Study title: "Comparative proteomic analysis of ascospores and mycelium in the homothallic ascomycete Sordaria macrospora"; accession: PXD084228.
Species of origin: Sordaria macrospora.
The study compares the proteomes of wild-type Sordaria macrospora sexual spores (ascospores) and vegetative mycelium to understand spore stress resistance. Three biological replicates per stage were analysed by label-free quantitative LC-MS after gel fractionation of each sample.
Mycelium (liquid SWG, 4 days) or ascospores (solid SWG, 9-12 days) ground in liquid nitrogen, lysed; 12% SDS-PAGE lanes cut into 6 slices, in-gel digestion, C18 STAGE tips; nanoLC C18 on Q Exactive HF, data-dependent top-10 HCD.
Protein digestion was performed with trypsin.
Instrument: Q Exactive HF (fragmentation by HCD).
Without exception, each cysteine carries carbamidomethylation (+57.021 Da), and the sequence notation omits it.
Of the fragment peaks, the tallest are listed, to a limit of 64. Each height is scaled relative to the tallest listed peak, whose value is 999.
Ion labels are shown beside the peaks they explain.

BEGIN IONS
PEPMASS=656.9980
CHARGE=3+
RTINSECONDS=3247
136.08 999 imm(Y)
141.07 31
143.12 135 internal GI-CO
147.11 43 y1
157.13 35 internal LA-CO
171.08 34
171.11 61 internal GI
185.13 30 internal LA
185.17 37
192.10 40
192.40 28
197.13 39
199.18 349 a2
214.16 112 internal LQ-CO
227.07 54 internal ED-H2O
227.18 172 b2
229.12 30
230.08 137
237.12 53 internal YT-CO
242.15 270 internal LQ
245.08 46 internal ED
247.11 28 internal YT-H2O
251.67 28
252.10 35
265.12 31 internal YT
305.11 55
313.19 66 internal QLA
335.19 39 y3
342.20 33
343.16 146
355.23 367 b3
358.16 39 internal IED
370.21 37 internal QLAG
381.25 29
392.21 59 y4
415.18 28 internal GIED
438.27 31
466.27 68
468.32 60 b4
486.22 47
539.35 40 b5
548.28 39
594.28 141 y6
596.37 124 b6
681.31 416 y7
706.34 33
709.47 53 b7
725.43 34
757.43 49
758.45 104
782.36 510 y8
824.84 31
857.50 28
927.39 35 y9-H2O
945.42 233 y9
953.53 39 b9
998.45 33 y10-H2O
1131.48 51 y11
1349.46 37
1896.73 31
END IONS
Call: LLQLAGIEDAYTSS[+27.9949]SGSTK
P(correct): 45%
Not ruled out: LLQLAGIEDAYTSSS[+27.9949]GSTK, 45%; something unlisted, 10%
Protein match: Small ribosomal subunit protein uS5 (SMACR_07419, A0A8S8ZMB3) | Position in protein: 197-215 | Species: Sordaria macrospora | Measured neutral mass: 1967.972 Da